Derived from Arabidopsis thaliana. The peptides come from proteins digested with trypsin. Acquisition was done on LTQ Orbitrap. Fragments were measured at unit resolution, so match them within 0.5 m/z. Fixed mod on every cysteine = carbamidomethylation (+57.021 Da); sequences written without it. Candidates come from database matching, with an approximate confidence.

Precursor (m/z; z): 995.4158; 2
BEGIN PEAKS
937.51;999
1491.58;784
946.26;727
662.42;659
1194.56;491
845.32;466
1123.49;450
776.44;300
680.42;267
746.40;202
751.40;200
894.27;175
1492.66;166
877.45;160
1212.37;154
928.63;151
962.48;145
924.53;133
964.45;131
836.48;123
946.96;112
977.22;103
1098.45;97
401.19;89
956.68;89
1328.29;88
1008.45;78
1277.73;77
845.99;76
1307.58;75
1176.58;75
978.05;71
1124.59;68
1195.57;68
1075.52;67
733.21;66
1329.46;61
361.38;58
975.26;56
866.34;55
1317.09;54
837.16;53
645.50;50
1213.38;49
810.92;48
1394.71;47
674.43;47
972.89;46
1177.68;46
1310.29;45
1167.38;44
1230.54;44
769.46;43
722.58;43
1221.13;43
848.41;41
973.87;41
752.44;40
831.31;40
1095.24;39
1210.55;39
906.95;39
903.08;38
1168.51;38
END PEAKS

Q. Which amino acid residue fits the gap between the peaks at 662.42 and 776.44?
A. The gap is 114.02, which matches asparagine (N), residue mass 114.04.

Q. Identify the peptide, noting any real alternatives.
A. TTS(+79.97)EPSLADMTNPFGGER
Confidence in the match: fairly high, 90%
Close rivals: T(+79.97)TSEPSLADMTNPFGGER [very low, 5%]

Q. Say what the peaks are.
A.
401.19,b4-H3PO4 or y4-NH3
662.42,y6
746.40,y14(2+)
769.46,b8-H3PO4
776.44,y7
810.92,y15(2+)
845.32,y16-H3PO4(2+)
877.45,y8
894.27,y16(2+)
946.26,parent-H3PO4(2+)
964.45,b9-H2O
1008.45,y9
1123.49,y10
1124.59,y10 13C
1176.58,y11-H2O
1177.68,y11-H2O 13C
1194.56,y11
1195.57,y11 13C
1230.54,b12-H3PO4
1307.58,y12
1394.71,y13
1491.58,y14
1492.66,y14 13C

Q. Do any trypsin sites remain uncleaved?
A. None were missed.